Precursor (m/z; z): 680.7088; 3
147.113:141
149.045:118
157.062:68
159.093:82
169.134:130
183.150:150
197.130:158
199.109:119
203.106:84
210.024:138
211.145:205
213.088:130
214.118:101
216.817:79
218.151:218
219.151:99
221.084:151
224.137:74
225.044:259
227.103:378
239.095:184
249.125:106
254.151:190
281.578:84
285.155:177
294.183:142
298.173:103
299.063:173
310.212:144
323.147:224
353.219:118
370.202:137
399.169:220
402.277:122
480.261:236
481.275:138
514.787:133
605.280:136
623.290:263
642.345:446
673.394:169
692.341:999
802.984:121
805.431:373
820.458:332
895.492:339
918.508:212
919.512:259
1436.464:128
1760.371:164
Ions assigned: y_1 (147.113), W immonium (159.093), internal PV-CO (169.134), internal LP-CO (183.150), internal PV (197.130), internal LP (211.145), internal PD (213.088), b_2-NH3 (227.103), internal PVG (254.151), internal GVQ (285.155), y_2 (294.183), internal LPV (310.212), internal PVGV (353.219), b_7++ (370.202), internal PDW (399.169), y_3 (480.261), internal PVGVQ (481.275), y_8-H2O++ (514.787), b_6 (642.345), y_5 (692.341), y_6 (805.431), b_8-H2O (820.458), b_9 (895.492), y_7 (918.508)
ID: DKDGLLPVGVQILPDWFK (prob. 99%)
Elemental formula: C97H150N22O26
Error: -2.2 ppm
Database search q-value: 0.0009
Stretches of unproven order: D1-L6, V8-G9, V10-Q11, P14-D15

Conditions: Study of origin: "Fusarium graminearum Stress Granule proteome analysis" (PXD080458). Organism: Fusarium graminearum. Experimental condition: extract: stress granule-enriched fraction. The digest was prepared with trypsin. The peptides were measured on Q Exactive.